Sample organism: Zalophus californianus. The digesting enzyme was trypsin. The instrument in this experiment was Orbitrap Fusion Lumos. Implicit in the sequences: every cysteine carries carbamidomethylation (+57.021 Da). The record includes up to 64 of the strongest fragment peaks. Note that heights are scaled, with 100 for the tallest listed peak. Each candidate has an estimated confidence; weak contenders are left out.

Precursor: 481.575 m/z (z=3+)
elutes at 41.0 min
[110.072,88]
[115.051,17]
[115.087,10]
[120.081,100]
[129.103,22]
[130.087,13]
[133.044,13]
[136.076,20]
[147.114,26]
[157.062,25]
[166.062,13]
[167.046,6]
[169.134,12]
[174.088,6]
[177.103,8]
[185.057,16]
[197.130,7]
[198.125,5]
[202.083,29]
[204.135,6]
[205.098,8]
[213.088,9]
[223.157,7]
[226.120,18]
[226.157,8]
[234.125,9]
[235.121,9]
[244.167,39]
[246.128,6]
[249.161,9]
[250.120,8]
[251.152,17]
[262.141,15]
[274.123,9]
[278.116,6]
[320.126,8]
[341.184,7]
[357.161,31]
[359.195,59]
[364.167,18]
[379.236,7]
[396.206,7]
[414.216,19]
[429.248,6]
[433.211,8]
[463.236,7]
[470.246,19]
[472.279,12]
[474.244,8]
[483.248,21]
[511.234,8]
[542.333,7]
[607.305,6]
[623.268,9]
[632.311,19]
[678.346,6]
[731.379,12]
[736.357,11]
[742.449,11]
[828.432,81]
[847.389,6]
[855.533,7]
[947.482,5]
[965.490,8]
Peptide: SNYIHPVCLPDK [99%]
Chemical formula: C64H99N17O19S; Explained intensity: 61%; Bond coverage: 10 of 11; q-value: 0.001; Protein match: Prothrombin (F2, A0A6P9EW85); Residues: 475-486; Protein's organism: Zalophus californianus
Explained peaks:
* 147.114 = y1
* 262.141 = y2
* 359.195 = y3
* 472.279 = y4
* 632.311 = y5
* 731.379 = y6
* 828.432 = y7
* 965.490 = y8
* 483.248 = y8^2
* 678.346 = y11^2
* 202.083 = b2
* 129.103 = y1-18
* 130.087 = y1-17
* 341.184 = y3-18
* 947.482 = y8-18
* 474.244 = y8-18^2
* 185.057 = b2-17
* 174.088 = a2
* 169.134 = internal PV-28
* 197.130 = internal PV
* 213.088 = internal PD
* 223.157 = internal IH-28
* 235.121 = internal HP
* 246.128 = internal CL-28
* 250.120 = internal NY-28
* 251.152 = internal IH
* 274.123 = internal CL
* 278.116 = internal NY
* 357.161 = internal PVC
* 414.216 = internal YIH
* 470.246 = internal PVCL
* 110.072 = Imm-H
* 133.044 = Imm-C(cam)
* 136.076 = Imm-Y